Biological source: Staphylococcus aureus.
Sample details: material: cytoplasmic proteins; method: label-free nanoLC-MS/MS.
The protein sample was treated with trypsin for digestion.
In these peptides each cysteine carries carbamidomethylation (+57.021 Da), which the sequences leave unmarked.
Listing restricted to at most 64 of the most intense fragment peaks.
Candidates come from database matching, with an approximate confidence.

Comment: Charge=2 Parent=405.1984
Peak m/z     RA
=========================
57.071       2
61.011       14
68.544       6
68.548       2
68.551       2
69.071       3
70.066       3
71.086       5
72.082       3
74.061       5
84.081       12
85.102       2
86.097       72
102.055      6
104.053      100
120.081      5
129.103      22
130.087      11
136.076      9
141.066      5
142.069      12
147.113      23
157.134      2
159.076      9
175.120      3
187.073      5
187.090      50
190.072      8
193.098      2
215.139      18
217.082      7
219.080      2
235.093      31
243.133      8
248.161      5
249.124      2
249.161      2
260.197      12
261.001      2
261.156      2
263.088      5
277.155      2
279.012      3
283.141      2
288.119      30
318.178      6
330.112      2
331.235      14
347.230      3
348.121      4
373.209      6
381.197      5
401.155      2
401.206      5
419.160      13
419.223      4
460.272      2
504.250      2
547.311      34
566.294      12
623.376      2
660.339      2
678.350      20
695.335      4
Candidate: MMSEAIK (0.99)
Modifications: none
Calculated monoisotopic mass: 808.3823 Da
Neutral mass: 808.382 Da
Matched peaks: 84.081 -> K-NH3 immonium | 86.097 -> L/I immonium | 102.055 -> E immonium | 104.053 -> M immonium | 129.103 -> y_1-H2O | 130.087 -> y_1-NH3 | 147.113 -> y_1 | 217.082 -> internal-SE | 219.080 -> internal-MS | 235.093 -> a_2 | 260.197 -> y_2 | 263.088 -> b_2 | 288.119 -> internal-SEA | 330.112 -> internal-MSE-H2O | 331.235 -> y_3 | 348.121 -> internal-MSE | 401.206 -> internal-SEAI | 419.160 -> internal-MSEA | 460.272 -> y_4 | 547.311 -> y_5 | 660.339 -> y_6-H2O | 678.350 -> y_6
Likely co-fragmented peptide: IEFTGNK [z=2] - 243.133 -> b_2 | 261.156 -> y_2 | 318.178 -> y_3 | 419.223 -> y_4 | 566.294 -> y_5 | 695.335 -> y_6